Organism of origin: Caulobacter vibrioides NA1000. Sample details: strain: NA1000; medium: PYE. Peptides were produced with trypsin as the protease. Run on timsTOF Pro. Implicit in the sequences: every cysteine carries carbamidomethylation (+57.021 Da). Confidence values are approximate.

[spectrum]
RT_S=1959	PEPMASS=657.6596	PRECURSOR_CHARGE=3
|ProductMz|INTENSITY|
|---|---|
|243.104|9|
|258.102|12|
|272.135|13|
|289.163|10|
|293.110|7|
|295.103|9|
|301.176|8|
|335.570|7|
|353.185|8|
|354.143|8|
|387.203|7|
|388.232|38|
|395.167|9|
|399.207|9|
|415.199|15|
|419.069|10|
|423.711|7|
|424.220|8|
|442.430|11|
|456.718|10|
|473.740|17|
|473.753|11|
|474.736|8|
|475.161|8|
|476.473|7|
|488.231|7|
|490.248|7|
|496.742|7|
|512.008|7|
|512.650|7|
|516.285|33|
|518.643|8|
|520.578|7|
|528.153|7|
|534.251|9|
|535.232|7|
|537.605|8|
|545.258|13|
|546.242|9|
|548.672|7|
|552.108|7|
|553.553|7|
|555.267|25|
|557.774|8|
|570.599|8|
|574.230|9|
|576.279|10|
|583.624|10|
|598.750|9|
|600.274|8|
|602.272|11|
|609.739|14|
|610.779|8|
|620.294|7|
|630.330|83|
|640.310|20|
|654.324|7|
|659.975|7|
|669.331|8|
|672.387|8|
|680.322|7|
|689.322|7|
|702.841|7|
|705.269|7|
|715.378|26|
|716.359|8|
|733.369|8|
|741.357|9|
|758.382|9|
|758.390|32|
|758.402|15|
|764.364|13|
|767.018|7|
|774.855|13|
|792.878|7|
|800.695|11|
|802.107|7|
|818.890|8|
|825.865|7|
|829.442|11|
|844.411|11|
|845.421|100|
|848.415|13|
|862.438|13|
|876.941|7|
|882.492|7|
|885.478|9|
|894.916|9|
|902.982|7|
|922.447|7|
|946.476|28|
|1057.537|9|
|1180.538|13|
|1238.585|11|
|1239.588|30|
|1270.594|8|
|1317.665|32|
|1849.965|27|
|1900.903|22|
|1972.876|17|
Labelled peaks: y2-NH3 at 272.14; y2 at 289.16; y3 at 388.23; b4-NH3 at 415.20; y8^2+ at 473.74; y4 at 516.29; y9^2+ at 555.27; y10-H2O^2+ at 610.78; y5 at 630.33; y11^2+ at 669.33; b7-H2O at 715.38; b7-NH3 at 716.36; y6-NH3 at 741.36; y6 at 758.39; y14-NH3^2+ at 818.89; b8-H2O at 844.41; y7 at 845.42; b8 at 862.44; y8 at 946.48; y10 at 1238.59
Proposed peptides:
* GFINTTVEYTSQNQVNR [99%]
Modified residues: none
Formula: C84H131N25O30
Mass error: +3.9 ppm
Share of listed intensity explained: 39%
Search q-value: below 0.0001
Protein's organism: Caulobacter vibrioides
Observed mass: 1969.957 Da
Order taken from the database: G1-T6, N16-R17